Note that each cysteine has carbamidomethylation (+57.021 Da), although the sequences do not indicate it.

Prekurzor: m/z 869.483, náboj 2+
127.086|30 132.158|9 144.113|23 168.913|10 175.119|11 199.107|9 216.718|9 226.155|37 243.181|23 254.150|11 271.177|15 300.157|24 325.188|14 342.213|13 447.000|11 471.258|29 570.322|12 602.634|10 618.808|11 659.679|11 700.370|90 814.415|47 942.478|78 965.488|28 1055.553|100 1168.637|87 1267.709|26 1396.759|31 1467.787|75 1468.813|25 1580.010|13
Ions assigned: 175.119 is y1; 700.370 is y6; 814.415 is y7; 942.478 is y8; 1055.553 is y9; 1168.637 is y10; 1267.709 is y11; 1396.759 is y12; 1467.787 is y13; 271.177 is b2; 342.213 is b3; 471.258 is b4; 570.322 is b5; 254.150 is b2-NH3; 325.188 is b3-NH3; 144.113 is a1; 243.181 is a2; 300.157 is internal VAE
Assignment: K[Carbamyl]VAEVILQNPQQATR (0.85)
Explained intensity: 77% | Bond coverage: 9 of 14 | Protein: HTH-type transcriptional regulator HexR (hexR, O68281) | Position in protein: 21-35 | Protein's organism: Pseudomonas aeruginosa | Neutral mass: 1736.951 Da

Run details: Sample: Pseudomonas aeruginosa BWHPSA046. The sample: strain: PAO1; material: total cell lysate; extract: streptavidin enrichment of desthiobiotin-clicked proteins. Enzymatic digestion was performed using trypsin. Run on Q Exactive Plus. These are deconvoluted peaks, so an ion of higher charge, the precursor included, can appear at its 1+ m/z.